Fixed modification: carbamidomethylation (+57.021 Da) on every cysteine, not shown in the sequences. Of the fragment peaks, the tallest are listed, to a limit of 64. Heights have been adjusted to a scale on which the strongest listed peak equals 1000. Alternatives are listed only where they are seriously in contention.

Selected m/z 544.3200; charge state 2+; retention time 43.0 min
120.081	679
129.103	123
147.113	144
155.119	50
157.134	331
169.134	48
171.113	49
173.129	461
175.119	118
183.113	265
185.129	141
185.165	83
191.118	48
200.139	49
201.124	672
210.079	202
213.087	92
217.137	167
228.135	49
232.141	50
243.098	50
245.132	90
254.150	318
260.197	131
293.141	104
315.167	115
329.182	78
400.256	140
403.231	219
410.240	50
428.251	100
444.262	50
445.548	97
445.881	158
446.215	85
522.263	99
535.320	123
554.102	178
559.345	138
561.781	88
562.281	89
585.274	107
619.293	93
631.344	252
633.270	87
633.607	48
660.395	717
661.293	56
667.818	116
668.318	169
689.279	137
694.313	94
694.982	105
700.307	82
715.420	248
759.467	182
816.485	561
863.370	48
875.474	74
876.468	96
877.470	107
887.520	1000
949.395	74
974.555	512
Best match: LSAGVTEAVLK
Probability correct: 0.99
PTMs: none | Elemental formula: C48H86N12O16 | Precursor error: -2.8 ppm | Bonds covered: 8 of 10 | Protein's organism: Homo sapiens | Measured neutral mass: 1086.625 Da | Order taken from the database: E7-V9
Assignments: 129.10 -> y1-H2O, 147.11 -> y1, 171.11 -> int AV, 173.13 -> a2, 183.11 -> b2-H2O, 201.12 -> b2, 228.14 -> int AGV, 254.15 -> b3-H2O, 260.20 -> y2, 315.17 -> int SAGV, 329.18 -> b4, 400.26 -> a5, 410.24 -> b5-H2O, 428.25 -> b5, 444.26 -> y9^2, 535.32 -> precursor-H2O^2, 559.35 -> y5, 660.40 -> y6, 759.47 -> y7, 816.49 -> y8, 887.52 -> y9, 974.56 -> y10

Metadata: The sample originates from Homo sapiens. Fragmented by HCD.